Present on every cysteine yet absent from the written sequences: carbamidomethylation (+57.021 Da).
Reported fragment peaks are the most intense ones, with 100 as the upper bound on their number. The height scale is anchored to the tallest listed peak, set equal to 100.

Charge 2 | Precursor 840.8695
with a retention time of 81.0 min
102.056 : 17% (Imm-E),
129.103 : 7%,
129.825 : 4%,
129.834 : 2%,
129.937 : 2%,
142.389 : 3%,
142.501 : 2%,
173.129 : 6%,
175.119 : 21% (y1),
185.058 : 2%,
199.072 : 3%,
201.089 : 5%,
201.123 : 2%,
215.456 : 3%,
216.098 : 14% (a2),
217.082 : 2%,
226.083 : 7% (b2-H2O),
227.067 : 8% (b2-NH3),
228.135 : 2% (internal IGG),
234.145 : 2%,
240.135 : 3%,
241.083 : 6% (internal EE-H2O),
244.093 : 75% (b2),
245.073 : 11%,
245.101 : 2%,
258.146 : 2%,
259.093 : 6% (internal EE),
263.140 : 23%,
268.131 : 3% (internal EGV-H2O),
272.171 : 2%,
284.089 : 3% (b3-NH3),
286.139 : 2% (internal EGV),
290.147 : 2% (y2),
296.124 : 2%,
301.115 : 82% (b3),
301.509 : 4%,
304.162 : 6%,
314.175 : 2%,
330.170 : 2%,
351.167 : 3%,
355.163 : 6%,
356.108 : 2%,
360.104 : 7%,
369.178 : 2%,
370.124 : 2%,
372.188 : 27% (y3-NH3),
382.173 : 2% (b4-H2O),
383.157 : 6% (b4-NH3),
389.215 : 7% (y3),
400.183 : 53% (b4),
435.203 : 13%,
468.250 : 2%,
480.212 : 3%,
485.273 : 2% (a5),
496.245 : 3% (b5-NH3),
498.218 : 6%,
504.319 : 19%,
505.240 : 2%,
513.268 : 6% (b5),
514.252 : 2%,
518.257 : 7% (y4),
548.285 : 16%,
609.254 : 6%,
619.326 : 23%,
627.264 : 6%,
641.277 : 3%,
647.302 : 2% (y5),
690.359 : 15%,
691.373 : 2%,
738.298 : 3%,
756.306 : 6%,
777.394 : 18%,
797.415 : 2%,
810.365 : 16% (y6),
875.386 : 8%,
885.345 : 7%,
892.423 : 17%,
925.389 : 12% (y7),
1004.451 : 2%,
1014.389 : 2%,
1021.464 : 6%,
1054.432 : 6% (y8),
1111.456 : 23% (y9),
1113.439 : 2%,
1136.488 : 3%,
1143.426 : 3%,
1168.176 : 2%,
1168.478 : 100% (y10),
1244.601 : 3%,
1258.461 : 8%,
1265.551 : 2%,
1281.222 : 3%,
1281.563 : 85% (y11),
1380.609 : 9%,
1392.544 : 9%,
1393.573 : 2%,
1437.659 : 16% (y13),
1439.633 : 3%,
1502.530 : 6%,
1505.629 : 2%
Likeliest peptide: NEGVIGGEDYEEVDR
ID confidence: 99%
Monoisotopic mass: 1679.7275 Da
Precursor mass error: -1.8 ppm
Bond coverage: 13 of 14
Species: Gallus gallus
Observed mass: 1679.724 Da
Order taken from the database: N1-E2

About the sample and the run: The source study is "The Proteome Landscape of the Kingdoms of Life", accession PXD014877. Sample details: organism: Gallus gallus; fraction: high-pH fraction 7. The digestion used trypsin. For these measurements the instrument was Q Exactive and fragmentation was done by HCD.